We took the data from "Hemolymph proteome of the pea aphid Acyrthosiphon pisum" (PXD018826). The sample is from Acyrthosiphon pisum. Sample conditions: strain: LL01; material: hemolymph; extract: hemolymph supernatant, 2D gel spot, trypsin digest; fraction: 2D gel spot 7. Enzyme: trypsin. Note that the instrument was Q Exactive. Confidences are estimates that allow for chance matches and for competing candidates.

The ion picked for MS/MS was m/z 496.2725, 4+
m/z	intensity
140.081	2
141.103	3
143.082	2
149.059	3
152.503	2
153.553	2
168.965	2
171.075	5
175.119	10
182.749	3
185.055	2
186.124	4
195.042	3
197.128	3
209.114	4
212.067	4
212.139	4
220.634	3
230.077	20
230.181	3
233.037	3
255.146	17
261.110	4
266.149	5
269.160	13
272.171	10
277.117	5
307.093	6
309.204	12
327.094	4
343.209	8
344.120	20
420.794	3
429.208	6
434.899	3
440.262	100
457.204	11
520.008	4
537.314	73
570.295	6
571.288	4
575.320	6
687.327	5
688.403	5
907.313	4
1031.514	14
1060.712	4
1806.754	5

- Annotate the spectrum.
  y(1) at 175.119; int(GK) at 186.124; b(2)-18 at 212.067; y(4)^2+ at 220.634; b(2) at 230.077; y(2)-17 at 255.146; int(PPA) at 266.149; y(5)^2+ at 269.160; y(2) at 272.171; int(FE) at 277.117; b(3)-17 at 327.094; y(3) at 343.209; b(3) at 344.120; a(4) at 429.208; y(4) at 440.262; b(4) at 457.204; y(5) at 537.314; b(9) at 1031.514

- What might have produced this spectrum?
  DNNLLGKFELTSIPPAPR
Probability: 0.99
Next best: none in contention

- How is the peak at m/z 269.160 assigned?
  mz=269.160; ion=y(5)^2+; description=the last 5 residues (PPAPR), charge 2+

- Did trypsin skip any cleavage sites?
  n = 1; after K7.

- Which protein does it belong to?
  Heat shock 70 kDa protein cognate 4 (A0A8R2A6W2), residues 453 to 470; it is shared, with other genes numbering 1.

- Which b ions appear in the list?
  b2, b3, b4 and b9.